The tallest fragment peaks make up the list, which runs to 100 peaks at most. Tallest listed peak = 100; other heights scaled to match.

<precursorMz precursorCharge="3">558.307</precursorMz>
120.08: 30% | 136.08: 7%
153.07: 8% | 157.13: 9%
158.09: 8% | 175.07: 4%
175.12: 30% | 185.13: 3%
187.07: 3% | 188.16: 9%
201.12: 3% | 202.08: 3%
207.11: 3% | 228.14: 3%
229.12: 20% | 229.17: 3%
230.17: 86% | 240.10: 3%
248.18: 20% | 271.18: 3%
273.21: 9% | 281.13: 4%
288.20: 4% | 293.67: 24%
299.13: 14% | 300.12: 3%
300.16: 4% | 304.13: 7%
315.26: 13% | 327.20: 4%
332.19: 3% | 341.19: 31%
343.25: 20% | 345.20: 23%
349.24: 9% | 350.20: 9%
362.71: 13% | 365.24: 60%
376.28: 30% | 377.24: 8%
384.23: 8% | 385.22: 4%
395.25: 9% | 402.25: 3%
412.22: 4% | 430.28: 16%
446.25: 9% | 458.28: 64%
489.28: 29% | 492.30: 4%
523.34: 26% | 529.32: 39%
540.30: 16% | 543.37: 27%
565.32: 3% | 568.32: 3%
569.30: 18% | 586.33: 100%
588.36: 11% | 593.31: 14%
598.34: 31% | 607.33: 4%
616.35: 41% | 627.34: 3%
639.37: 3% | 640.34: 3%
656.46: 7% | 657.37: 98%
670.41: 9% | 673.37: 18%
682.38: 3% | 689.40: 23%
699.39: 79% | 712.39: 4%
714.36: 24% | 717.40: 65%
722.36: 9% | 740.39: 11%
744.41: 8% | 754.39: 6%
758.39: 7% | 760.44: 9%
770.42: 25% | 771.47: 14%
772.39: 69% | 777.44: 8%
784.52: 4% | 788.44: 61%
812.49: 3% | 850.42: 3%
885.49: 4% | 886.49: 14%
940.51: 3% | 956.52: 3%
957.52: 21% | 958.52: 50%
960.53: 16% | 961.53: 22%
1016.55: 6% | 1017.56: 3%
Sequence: (tmt)-IDASTAIDAPSNLR
Conf.: 99%
Other contenders: none in contention
Chemical formula: C68[13C]4H122N19[15N]O25 | Theoretical neutral mass: 1671.8995 Da | Share of listed intensity explained: 61% | Bonds covered: 13 of 13 | Protein's organism: Homo sapiens
Fragment matches: y5 at 586.33; y6 at 657.37; whole tag at 230.17; b5-H2O at 699.39; y7 at 772.39; b5 at 717.40; b2 at 458.28; b6 at 788.44; b4 at 616.35; b3 at 529.32; b4-H2O at 598.34; y1 at 175.12; y4 at 489.28; b6-H2O at 770.42; y5²⁺ at 293.67; a5 at 689.40; b1 at 343.25; int. ID at 229.12; y5-NH3 at 569.30; a2 at 430.28; int. PSN at 299.13; a1 at 315.26; a4 at 588.36; a6 at 760.44; int. AI-CO at 157.13; y1-NH3 at 158.09; b8 at 1016.55; y7-H2O at 754.39; y8 at 885.49; y2 at 288.20; int. PSN-H2O at 281.13; y3-NH3 at 385.22; int. PSNL at 412.22; int. AID at 300.16; int. DA at 187.07; int. AI at 185.13; y5-H2O at 568.32; y3 at 402.25; y6-NH3 at 640.34; int. SN at 202.08; int. NL at 228.14; y9 at 956.52; int. ID-CO at 201.12; y2-NH3 at 271.18

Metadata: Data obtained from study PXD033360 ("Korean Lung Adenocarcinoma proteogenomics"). The sample comes from Homo sapiens. Proteolytic enzyme: trypsin. The instrument in this experiment was Q Exactive; ions were fragmented by HCD.